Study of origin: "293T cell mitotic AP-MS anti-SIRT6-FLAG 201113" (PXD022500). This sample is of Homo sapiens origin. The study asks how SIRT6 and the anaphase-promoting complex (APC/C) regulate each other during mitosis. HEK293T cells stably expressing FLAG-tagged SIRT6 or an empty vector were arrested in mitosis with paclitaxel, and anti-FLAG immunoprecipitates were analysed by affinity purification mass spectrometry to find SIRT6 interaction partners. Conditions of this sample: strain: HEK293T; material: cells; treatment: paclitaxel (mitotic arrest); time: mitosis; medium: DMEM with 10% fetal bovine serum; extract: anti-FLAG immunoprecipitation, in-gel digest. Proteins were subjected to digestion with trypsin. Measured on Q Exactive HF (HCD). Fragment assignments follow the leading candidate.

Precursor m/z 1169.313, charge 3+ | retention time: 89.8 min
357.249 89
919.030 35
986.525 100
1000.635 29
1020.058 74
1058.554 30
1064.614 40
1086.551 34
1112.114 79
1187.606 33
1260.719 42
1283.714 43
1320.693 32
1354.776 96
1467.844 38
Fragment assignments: no assignments
Sequence: unidentified